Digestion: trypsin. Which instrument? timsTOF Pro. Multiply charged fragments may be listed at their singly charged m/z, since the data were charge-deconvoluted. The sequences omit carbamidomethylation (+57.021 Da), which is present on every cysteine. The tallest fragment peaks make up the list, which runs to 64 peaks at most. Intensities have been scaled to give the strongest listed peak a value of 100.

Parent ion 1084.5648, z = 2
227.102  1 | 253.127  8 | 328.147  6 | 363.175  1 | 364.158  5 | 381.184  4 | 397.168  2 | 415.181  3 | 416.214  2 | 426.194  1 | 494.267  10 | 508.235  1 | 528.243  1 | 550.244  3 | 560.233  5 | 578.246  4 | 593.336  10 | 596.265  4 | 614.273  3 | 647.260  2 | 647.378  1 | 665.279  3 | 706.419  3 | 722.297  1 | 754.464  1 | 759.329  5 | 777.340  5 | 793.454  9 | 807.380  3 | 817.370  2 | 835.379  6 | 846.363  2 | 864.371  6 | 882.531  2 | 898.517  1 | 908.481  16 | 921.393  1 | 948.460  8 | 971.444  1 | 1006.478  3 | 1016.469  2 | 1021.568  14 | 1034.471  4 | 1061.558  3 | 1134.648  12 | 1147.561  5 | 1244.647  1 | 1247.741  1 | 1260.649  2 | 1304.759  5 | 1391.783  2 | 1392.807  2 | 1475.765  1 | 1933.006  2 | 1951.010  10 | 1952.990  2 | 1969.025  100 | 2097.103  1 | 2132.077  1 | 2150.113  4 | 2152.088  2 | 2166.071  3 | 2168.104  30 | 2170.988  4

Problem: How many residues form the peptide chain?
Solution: Residue count: 20.

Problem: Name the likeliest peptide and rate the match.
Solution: AQPETSYSGLLIDSLVLQPH
Assignment confidence: 99%

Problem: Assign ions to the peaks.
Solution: 227.102: int PE, 253.127: y2, 328.147: int PET, 363.175: y3-18, 364.158: y3-17, 381.184: y3, 415.181: int PETS, 426.194: b4, 494.267: y4, 578.246: int PETSY, 593.336: y5, 596.265: b6-18, 614.273: b6, 665.279: int PETSYS, 706.419: y6, 759.329: b7-18, 777.340: b7, 793.454: y7, 846.363: b8-18, 864.371: b8, 908.481: y8, 921.393: b9, 1006.478: a10, 1016.469: b10-18, 1021.568: y9, 1034.471: b10, 1134.648: y10, 1147.561: b11, 1247.741: y11, 1260.649: b12, 1304.759: y12, 1391.783: y13, 1951.010: y18-18, 1969.025: y18, 2097.103: y19, 2168.104: precursor

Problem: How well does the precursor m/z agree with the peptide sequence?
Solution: Theoretical m/z 1084.5653; mass error -0.5 ppm.

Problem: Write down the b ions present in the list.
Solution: b4, b6, b7, b8, b9, b10, b11 and b12.

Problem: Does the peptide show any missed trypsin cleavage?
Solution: None present.